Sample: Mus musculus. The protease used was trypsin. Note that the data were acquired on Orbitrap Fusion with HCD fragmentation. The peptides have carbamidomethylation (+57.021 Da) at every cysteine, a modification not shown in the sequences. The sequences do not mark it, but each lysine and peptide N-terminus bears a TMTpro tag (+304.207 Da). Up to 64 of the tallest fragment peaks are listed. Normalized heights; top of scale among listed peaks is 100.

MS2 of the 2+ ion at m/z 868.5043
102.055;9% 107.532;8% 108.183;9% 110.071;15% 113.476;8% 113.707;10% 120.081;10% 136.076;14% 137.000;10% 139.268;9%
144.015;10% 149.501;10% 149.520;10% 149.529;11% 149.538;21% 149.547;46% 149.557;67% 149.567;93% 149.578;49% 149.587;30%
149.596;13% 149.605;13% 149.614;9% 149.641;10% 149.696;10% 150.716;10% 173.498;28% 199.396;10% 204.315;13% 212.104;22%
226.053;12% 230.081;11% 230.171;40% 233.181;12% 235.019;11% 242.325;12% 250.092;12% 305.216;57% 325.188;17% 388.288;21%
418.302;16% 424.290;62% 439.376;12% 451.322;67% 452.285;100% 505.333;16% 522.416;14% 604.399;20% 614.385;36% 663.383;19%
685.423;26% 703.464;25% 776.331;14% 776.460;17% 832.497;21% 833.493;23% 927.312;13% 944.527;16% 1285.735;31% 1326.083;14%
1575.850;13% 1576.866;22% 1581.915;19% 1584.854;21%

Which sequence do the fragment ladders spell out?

Precursor m/z = 868.5043, charge = 2+, neutral mass = 1734.994 Da.

Beginning at water plus a proton (19.018), read the y ions from the C-terminus:
y1 451.322: +432.304 = K(+304.21)
y2 614.385: +163.063 = Y
y3 685.423: +71.038 = A
y4 832.497: +147.074 = F
Subtracting the last y ion from MH+: 903.50 = a stretch of undetermined residues

b series, N-terminal residue first, counted from a proton (1.007):
b1 452.285: +451.278 = F with the terminal +304.21
b3 663.383: +211.098 = possibly N + P
b4 776.460: +113.077 = L/I

Between the cleavages of b 776.460 and y 832.497, by the precursor mass: 128.05 = Q

The steps fix F[211.098]LQFAYK, where a mass stands for residues that they leave open. L = Leu or Ile.

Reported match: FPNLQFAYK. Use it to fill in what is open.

211.098 = PN (calculated 211.096)
Peptide mass: 1734.995 Da (calculated).

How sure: secure, 99%
Assignments: 120.08 is immonium F, 136.08 is immonium Y, 305.22 is tag ion, 325.19 is int PNL, 424.29 is a1, 451.32 is y1, 452.29 is b1, 614.39 is y2, 663.38 is b3, 685.42 is y3, 776.46 is b4, 832.50 is y4